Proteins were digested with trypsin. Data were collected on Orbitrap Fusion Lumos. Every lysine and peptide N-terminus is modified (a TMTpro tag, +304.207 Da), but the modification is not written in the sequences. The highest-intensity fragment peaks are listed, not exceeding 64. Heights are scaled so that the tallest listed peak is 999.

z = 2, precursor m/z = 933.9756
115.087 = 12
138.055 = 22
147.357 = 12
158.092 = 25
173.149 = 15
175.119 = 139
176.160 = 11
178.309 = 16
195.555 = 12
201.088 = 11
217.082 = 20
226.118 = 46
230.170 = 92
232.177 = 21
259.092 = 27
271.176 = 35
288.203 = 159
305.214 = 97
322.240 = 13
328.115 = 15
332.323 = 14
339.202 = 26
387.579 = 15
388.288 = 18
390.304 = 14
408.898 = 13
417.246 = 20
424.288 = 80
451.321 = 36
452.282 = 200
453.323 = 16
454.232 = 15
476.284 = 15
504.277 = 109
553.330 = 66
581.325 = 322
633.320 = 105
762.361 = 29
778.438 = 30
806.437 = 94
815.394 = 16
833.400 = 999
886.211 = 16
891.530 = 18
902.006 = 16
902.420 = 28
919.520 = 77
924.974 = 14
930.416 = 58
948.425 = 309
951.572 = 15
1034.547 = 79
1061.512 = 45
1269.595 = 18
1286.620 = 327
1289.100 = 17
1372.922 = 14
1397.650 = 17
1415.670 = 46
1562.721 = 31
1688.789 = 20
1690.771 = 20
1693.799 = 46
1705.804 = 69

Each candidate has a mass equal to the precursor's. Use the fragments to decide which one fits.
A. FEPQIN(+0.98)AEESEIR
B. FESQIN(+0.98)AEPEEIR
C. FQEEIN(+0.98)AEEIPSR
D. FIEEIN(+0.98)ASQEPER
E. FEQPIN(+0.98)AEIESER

Candidate A.

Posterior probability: 99%
Peak assignments: y1+ (175.119), y2+ (288.203), y3+ (417.246), y4+ (504.277), y5+ (633.320), y6+ (762.361), y7+ (833.400), y8+ (948.425), y9+ (1061.512), y11+ (1286.620), y12+ (1415.670), b1+ (452.282), b2+ (581.325), b4+ (806.437), b5+ (919.520), b6+ (1034.547), y1-NH3+ (158.092), y2-NH3+ (271.176), y7-H2O+ (815.394), y8-H2O+ (930.416), y11-NH3+ (1269.595), y12-H2O+ (1397.650), b11-NH3+ (1562.721), a1+ (424.288), a2+ (553.330), a4+ (778.438), a5+ (891.530), parent-H2O++ (924.974), internal AE (201.088), internal ES (217.082), internal PQ (226.118), internal EE (259.092), internal PQI (339.202), internal PQIN(+0.98) (454.232), cleaved tag (305.214)